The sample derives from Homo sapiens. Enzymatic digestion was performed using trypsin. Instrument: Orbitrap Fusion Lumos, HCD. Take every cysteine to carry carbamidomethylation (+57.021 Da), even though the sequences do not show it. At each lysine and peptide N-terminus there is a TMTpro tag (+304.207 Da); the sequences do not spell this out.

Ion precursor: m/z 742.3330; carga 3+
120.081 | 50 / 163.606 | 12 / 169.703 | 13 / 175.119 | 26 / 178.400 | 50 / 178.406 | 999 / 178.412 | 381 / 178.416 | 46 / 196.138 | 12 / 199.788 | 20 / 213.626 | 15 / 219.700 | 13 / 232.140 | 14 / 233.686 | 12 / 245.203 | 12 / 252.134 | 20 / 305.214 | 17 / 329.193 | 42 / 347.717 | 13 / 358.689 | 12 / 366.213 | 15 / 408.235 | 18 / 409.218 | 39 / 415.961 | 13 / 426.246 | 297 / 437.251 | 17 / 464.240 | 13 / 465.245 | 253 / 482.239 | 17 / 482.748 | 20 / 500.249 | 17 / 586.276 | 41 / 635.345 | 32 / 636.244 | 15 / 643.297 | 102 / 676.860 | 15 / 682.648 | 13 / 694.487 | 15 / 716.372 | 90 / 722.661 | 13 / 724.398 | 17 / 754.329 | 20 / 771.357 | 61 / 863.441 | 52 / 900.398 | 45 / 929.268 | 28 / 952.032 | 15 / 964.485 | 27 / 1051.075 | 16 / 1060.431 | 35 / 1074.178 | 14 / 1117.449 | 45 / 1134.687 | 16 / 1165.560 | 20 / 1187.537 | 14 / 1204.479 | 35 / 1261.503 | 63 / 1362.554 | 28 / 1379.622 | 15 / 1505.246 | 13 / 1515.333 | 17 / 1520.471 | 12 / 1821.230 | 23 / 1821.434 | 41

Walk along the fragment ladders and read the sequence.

The precursor, m/z 742.3330 with charge state 3+, has neutral mass 2223.977 Da.

The y ladder begins at 19.018 (water plus a proton) and is read from the C-terminus:
y1 175.119: +156.101 = R
y2 232.140: +57.021 = G
y3 329.193: +97.053 = P
y4 426.246: +97.053 = P
y5 586.276: +160.030 = C(+57.02)
y6 643.297: +57.021 = G
y7 771.357: +128.060 = Q
y8 900.398: +129.041 = E
y9 1060.431: +160.033 = C(+57.02)
y10 1117.449: +57.018 = G
y11 1204.479: +87.030 = S
y12 1261.503: +57.024 = G
y13 1362.554: +101.051 = T
Last y ion to whole peptide (MH+): 862.43 = an unassigned stretch

b series, N-terminal residue first, counted from a proton (1.007):
b1 465.245: +464.238 = C(+57.02) with the terminal +304.21
b? 716.372: +251.127 = an unassigned stretch
b? 863.441: +147.069 = F
b? 964.485: +101.044 = T
b? 1165.560: +201.075 = possibly N + S

So far the sequence reads C[251.127]FTGSGCEQGCPPGR, with masses in place of the unread parts.

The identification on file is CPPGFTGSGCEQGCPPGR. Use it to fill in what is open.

- PPG: calculated 251.127, observed 251.127
Its calculated mass is 2223.978 Da, and the precursor gives 2223.977.

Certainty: almost certain
Fragment annotation:
imm F: 120.08
y1: 175.12
y4(2+): 213.63
y2: 232.14
PPG internal: 252.13
intact tag: 305.21
y3: 329.19
y4-H2O: 408.24
y4-NH3: 409.22
y4: 426.25
a1: 437.25
b1: 465.25
PPGFT internal: 500.25
y5: 586.28
y6: 643.30
b4: 716.37
y7-NH3: 754.33
y7: 771.36
b5: 863.44
y8: 900.40
b6: 964.49
y9: 1060.43
y10: 1117.45
b9: 1165.56
y11: 1204.48
y12: 1261.50
y13: 1362.55